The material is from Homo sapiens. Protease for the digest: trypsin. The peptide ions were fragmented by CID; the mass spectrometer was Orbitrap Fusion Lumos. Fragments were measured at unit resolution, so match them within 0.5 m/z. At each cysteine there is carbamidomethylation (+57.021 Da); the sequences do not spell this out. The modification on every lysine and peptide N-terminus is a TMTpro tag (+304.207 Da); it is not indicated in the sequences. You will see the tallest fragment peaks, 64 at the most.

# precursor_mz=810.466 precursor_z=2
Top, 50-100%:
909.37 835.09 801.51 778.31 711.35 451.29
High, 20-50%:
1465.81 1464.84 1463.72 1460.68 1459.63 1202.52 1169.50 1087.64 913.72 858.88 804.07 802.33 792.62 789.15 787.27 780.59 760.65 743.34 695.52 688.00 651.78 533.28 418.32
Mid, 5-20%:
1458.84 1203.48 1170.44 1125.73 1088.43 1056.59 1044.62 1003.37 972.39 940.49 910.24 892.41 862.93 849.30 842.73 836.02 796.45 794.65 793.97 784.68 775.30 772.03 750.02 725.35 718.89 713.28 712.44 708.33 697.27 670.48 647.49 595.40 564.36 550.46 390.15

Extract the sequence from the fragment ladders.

Precursor: m/z 810.466; charge: 2+; neutral mass: 1618.917 Da.

y ladder as read from the C-terminus, with water plus a proton (19.018) as the base:
y1 451.29: +432.27 = K(+304.21)
y2 564.36: +113.07 = L/I
y3 711.35: +146.99 = F
y5 940.49: +229.14 = a mass that would fit D + N, or Q + T
y6 1087.64: +147.15 = F
y7 1202.52: +114.88 = D
Step from the final y ion to the whole peptide (MH+): 417.40 = L/I with the terminal +304.21

Here is the b series, read from the N-terminus and starting from a proton (1.007):
b1 418.32: +417.31 = L/I with the terminal +304.21
b2 533.28: +114.96 = D
b 909.37: +376.09 = a gap, left open
b 1056.59: +147.22 = F
b 1169.50: +112.91 = L/I
Delta (MH+ - H2O - last b): 432.41 = K(+304.21)

What the steps support is LDF[229.14 Da]FLK; they leave the rest open. Read L as L or I.

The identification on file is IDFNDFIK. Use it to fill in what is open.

ND weighs 229.070, for the gap of 229.14.
Total: 1618.922 Da calculated, 1618.917 Da from the precursor.

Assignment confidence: secure
Ions assigned: 451.29 [y1], 564.36 [y2], 711.35 [y3], 940.49 [y5], 1087.64 [y6], 1202.52 [y7], 418.32 [b1], 533.28 [b2], 909.37 [b5], 1056.59 [b6], 1169.50 [b7], 892.41 [b5-NH3], 390.15 [a1], 801.51 [parent-H2O^2], 712.44 [y3 iso1], 910.24 [b5 iso1], 1170.44 [b7 iso1], 1203.48 [y7 iso1]